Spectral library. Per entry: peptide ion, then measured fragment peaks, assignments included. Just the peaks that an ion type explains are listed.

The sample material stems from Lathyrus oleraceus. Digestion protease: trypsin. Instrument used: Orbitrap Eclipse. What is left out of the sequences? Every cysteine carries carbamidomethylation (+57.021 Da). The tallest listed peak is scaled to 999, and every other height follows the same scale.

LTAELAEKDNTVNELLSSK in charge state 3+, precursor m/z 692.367
129.102	414	y1-H2O
130.086	115	y1-NH3
145.097	79	internal-TA-CO
147.113	200	y1
173.092	178	internal-TA
173.128	785	internal-TV-CO
187.144	536	a2
197.128	538	b2-H2O
201.087	259	internal-AE
201.123	125	internal-TV
215.139	357	b2
234.145	177	y2
243.134	90	internal-EL
244.093	102	internal-NE
268.166	319	b3-H2O
302.135	193	internal-TAE
314.172	169	internal-AEL
321.177	478	y3
357.177	174	internal-NEL
387.220	71	a4
397.209	100	b4-H2O
415.219	295	b4
434.262	243	y4
547.346	185	y5
674.359	274	y12++
738.880	127	y13++
739.385	180	y13++ isotope
765.390	90	y14-H2O++
765.899	124	y14-H2O++ isotope
774.401	482	y14++
790.430	771	y7
830.943	435	y15++
831.443	582	y15++ isotope
886.453	109	y16-H2O++
886.958	159	y16-NH3++
889.501	256	y8
895.462	243	y16++
922.475	188	y17-NH3++
930.982	653	y17++
931.482	999	y17++ isotope
972.498	156	y18-H2O++
981.502	382	y18++
990.541	94	y9
1104.584	160	y10
1202.578	80	y11-NH3
1219.620	302	y11
1347.711	117	y12
How sure: 99%

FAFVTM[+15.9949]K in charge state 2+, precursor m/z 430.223
84.081	21	imm K-NH3
120.081	999	imm F
129.102	42	y1-H2O
130.086	13	y1-NH3
147.113	29	y1
191.118	331	a2
219.113	108	b2
219.150	58	internal-FV-CO
230.150	45	y2-CH4SO
247.144	26	internal-FV
249.091	41	internal-TM[+15.9949]
276.138	14	y2-H2O
294.149	80	y2
330.182	15	internal-FVT-H2O
331.198	118	y3-CH4SO
348.192	21	internal-FVT
366.181	12	b3
377.186	16	y3-H2O
395.196	179	y3
476.254	18	y4-H2O
494.264	72	y4
577.335	187	y5-CH4SO
641.333	111	y5
648.371	96	y6-CH4SO
712.370	54	y6
How sure: 99%

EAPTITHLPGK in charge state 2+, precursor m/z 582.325
84.044	23	imm E-H2O
84.080	57	imm K-NH3
86.096	42	imm L/I
102.054	24	a1
110.070	29	imm H
129.101	324	y1-H2O
130.086	41	y1-NH3
147.112	82	y1
155.081	93	internal-PG
171.112	105	internal-PT-CO
173.092	180	a2
181.097	48	internal-PT-H2O
183.076	59	b2-H2O
199.107	101	internal-PT
201.086	33	b2
204.134	85	y2
239.113	36	internal-TH
251.150	28	internal-HL
283.176	40	y3-H2O
301.187	578	y3
352.198	164	internal-ITH
381.177	51	b4-H2O
413.237	29	internal-PTIT
414.270	115	y4
433.758	51	y8++
453.242	25	internal-TITH
465.282	45	internal-ITHL
473.279	107	y9-H2O++
482.284	999	y9++
494.264	25	b5-H2O
517.803	48	y10++
550.297	99	internal-PTITH
551.329	77	y5
573.318	181	p-H2O++
652.377	271	y6
663.382	255	internal-PTITHL
732.373	90	b7-H2O
765.461	204	y7
835.461	24	a8
845.447	43	b8-H2O
863.460	44	b8
866.508	209	y8
963.561	167	y9
How sure: 99%

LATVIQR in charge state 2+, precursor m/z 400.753
72.081	31	imm V
74.060	18	imm T
84.044	79	imm Q-NH3
86.096	999	imm L/I
101.071	24	imm Q
112.087	10	imm R-NH3
145.097	17	internal-AT-CO
155.082	40	internal-AT-H2O
157.109	11	y1-H2O
157.133	415	a2
158.093	40	y1-NH3
173.092	65	internal-AT
173.129	224	internal-TV-CO
175.119	285	y1
183.113	61	internal-TV-H2O
185.129	192	b2
185.165	21	internal-VI-CO
201.124	69	internal-TV
213.160	14	internal-VI
242.150	70	internal-IQ
268.166	74	b3-H2O
286.151	117	y2-NH3
286.179	28	b3
303.178	126	y2
314.208	13	internal-TVI
335.207	102	y6-H2O++
367.235	21	b4-H2O
385.245	11	b4
416.262	591	y3
515.330	297	y4
598.368	26	y5-H2O
599.352	19	y5-NH3
616.378	873	y5
669.404	179	y6-H2O
670.391	13	y6-NH3
687.414	429	y6
How sure: 99%

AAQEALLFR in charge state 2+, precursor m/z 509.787
84.044	302	imm E-H2O
86.096	96	imm L/I
101.071	278	imm Q
115.086	355	a2
120.081	15	imm F
143.081	174	b2
157.133	25	internal-AL-CO
158.092	27	y1-NH3
175.119	164	y1
183.076	52	internal-EA-H2O
185.128	14	internal-AL
199.180	11	internal-LL-CO
200.103	110	internal-AQ
201.087	19	internal-EA
227.175	10	internal-LL
230.113	43	internal-QE-CO
233.165	11	internal-LF-CO
240.098	44	internal-QE-H2O
243.146	12	a3
258.108	110	internal-QE
261.159	11	internal-LF
271.140	98	b3
274.681	18	y4++
298.212	10	internal-ALL
305.160	70	y2-NH3
311.135	22	internal-AQE-H2O
314.171	28	internal-EAL
322.187	295	y2
329.145	83	internal-AQE
382.172	13	b4-H2O
383.156	31	b4-NH3
400.182	51	b4
418.244	44	y3-NH3
429.745	724	y7-H2O++
430.239	34	y7-NH3++
435.271	477	y3
438.749	18	y7++
465.756	19	y8-NH3++
471.220	33	b5
531.327	14	y4-NH3
548.355	421	y4
619.392	826	y5
730.423	77	y6-H2O
748.433	999	y6
858.480	30	y7-H2O
859.464	255	y7-NH3
876.490	340	y7
947.526	19	y8
How sure: 99%